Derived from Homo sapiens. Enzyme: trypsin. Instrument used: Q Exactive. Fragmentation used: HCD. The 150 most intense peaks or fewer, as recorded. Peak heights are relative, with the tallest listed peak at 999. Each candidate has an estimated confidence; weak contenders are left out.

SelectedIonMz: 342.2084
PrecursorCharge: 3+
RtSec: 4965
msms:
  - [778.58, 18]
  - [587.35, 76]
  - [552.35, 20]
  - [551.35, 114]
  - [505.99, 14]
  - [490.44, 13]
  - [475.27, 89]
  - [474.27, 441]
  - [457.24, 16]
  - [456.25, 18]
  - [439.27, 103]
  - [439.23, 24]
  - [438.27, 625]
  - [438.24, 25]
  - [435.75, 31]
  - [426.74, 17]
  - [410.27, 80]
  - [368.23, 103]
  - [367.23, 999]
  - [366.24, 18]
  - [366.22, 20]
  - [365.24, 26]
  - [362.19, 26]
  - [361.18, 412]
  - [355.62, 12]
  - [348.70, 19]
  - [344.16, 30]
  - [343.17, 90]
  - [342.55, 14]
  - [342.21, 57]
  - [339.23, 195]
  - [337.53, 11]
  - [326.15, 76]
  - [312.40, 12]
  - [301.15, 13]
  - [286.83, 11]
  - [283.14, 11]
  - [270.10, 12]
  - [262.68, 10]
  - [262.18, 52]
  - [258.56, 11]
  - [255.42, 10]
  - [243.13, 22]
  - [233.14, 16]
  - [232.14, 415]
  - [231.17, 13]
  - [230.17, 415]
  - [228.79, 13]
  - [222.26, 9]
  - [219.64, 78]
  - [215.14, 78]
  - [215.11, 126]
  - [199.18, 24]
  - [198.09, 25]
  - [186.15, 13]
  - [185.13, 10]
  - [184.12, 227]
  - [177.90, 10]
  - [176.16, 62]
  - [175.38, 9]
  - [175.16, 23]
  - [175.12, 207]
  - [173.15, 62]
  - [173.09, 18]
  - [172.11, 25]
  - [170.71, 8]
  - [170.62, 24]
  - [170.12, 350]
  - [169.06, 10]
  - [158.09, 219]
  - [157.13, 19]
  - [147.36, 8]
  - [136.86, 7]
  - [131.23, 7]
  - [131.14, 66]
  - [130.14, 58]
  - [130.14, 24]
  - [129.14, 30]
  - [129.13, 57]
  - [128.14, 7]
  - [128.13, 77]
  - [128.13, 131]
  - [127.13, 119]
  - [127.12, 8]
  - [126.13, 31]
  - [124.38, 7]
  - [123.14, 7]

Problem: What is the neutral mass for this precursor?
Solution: 1023.603 Da; that is (m/z − 1.00728) times 3.

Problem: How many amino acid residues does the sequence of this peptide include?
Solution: 7 residues in total.

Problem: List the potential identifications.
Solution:
1. [TMT6plex]-HALLEGR (99%)

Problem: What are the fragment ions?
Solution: y1 175.12, y2 232.14, y3 361.18, y4 474.27, y5 587.35, b1 367.23, b1^2 184.12, b2 438.27, b2^2 219.64, b3 551.35, y1-17 158.09, y2-17 215.11, y3-18 343.17, y3-17 344.16, y4-18 456.25, y4-17 457.24, a1 339.23, a2 410.27, prec^3 342.21, int(AL-28) 157.13, int(AL) 185.13, int(LE-28) 215.14, int(LE) 243.13, tag ion 230.17, tag reporter 126.13, tag reporter 127.12, tag reporter 127.13, tag reporter 128.13, tag reporter 128.13, tag reporter 128.14, tag reporter 129.13, tag reporter 129.14, tag reporter 130.14, tag reporter 130.14, tag reporter 131.14, tag ion+i 231.17, y2+i 233.14, prec^3+i 342.55, y3+i 362.19, b1+i 368.23, b2+i 439.27, y4+i 475.27, b3+i 552.35

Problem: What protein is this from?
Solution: Alpha-2-macroglobulin receptor-associated protein (LRPAP1, P30533), residues 324 to 330.